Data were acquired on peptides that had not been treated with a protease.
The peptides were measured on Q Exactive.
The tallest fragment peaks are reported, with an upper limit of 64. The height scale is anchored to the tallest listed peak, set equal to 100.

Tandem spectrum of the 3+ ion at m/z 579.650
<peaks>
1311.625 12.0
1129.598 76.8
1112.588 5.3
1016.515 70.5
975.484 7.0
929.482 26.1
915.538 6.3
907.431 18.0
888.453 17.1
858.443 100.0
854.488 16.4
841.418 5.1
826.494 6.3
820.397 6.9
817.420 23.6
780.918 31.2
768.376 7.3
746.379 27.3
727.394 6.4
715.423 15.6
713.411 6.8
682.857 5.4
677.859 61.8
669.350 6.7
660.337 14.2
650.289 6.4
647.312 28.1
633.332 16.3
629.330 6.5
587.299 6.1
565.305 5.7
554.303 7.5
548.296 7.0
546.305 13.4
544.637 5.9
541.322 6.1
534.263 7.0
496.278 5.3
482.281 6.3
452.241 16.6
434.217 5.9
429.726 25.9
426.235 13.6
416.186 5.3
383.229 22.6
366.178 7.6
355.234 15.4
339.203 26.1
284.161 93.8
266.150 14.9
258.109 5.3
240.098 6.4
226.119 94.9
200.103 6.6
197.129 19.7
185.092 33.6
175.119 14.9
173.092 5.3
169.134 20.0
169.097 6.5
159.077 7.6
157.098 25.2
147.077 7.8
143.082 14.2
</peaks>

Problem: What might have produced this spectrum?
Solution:
#1 SPVVPQISAPQSNKER: 99%

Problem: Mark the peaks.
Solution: {"a2": 157.098, "int SA": 159.077, "int AP": 169.097, "int PV-28": 169.134, "y1": 175.119, "b2": 185.092, "int PV": 197.129, "int PQ": 226.119, "b3-18": 266.150, "b3": 284.161, "int PQI": 339.203, "a4": 355.234, "b4": 383.229, "int PQIS": 426.235, "y7(2+)": 429.726, "y4": 546.305, "y10(2+)": 565.305, "y11(2+)": 629.330, "y5": 633.332, "y12-17(2+)": 669.350, "y12(2+)": 677.859, "y13(2+)": 727.394, "y7-17": 841.418, "y7": 858.443, "y8": 929.482, "y9": 1016.515, "y10": 1129.598}